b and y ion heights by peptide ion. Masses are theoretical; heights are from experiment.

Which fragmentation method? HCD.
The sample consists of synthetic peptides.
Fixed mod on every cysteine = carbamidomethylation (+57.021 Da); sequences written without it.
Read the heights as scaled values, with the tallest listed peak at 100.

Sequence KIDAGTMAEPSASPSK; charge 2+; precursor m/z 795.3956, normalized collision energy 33
> 147.113 15 y1
> 234.145 15 y2
> 242.186 13 b2
> 331.198 92 y3
> 357.213 24 b3
> 418.230 33 y4
> 428.250 9 b4
> 485.272 5 b5
> 489.267 8 y5
> 576.299 4 y6
> 586.320 8 b6
> 673.352 100 y7
> 717.360 9 b7
> 722.343 1 b15^2
> 731.348 1 y15^2
> 788.397 10 b8
> 802.394 18 y8
> 873.431 28 y9
> 917.440 32 b9
> 1004.472 21 y10
> 1014.492 1 b10
> 1101.525 3 b11
> 1105.519 14 y11
> 1162.541 31 y12
> 1172.562 6 b12
> 1233.578 22 y13
> 1259.594 17 b13
> 1348.605 47 y14
> 1443.678 4 b15
> 1461.689 13 y15

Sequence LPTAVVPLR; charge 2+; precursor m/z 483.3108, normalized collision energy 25
> 175.119 1 y1
> 211.144 13 b2
> 288.203 1 y2
> 292.200 1 y5^2
> 312.192 5 b3
> 327.719 1 y6^2
> 378.242 3 y7^2
> 383.229 6 b4
> 385.256 14 y3
> 426.769 100 y8^2
> 482.297 6 b5
> 484.324 20 y4
> 581.366 3 b6
> 583.393 23 y5
> 654.430 21 y6
> 678.419 1 b7
> 755.477 40 y7
> 791.503 1 b8
> 852.530 6 y8

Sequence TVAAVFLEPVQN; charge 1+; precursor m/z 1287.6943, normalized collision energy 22
> 261.119 4 y2
> 272.160 1 b3
> 343.198 2 b4
> 360.188 1 y3
> 442.266 7 b5
> 457.241 100 y4
> 586.283 22 y5
> 589.334 7 b6
> 699.367 10 y6
> 702.419 12 b7
> 831.461 45 b8
> 846.436 14 y7
> 928.514 3 b9
> 945.504 3 y8
> 1016.541 2 y9
> 1027.582 9 b10
> 1087.578 2 y10
> 1155.641 10 b11

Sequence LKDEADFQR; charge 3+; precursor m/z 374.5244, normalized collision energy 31
> 175.119 63 y1
> 225.627 8 y3^2
> 242.186 9 b2
> 303.178 77 y2
> 357.213 34 b3
> 450.246 100 y3
> 486.256 9 b4
> 504.741 4 y8^2
> 557.293 5 b5
> 565.273 51 y4
> 636.310 8 y5
> 672.320 8 b6
> 765.353 4 y6
> 880.380 15 y7

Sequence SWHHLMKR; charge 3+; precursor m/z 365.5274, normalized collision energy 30
> 175.119 51 y1
> 274.119 10 b2
> 274.173 9 y4^2
> 303.214 20 y2
> 342.702 86 y5^2
> 411.178 12 b3
> 411.232 100 y6^2
> 434.254 50 y3
> 504.271 9 y7^2
> 547.338 88 y4
> 548.236 7 b4
> 684.397 84 y5
> 821.456 5 y6

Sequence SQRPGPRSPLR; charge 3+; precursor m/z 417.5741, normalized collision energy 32
> 175.119 52 y1
> 186.603 2 b3^2
> 193.132 4 y3^2
> 216.098 16 b2
> 236.648 1 y4^2
> 263.640 1 b5^2
> 288.203 2 y2
> 312.167 1 b6^2
> 314.698 1 y5^2
> 363.224 4 y6^2
> 372.199 18 b3
> 385.256 19 y3
> 390.217 19 b7^2
> 391.735 6 y7^2
> 433.733 15 b8^2
> 440.262 100 y8^2
> 469.252 1 b4
> 472.288 24 y4
> 482.260 5 b9^2
> 518.312 2 y9^2
> 526.273 14 b5
> 538.802 27 b10^2
> 623.326 1 b6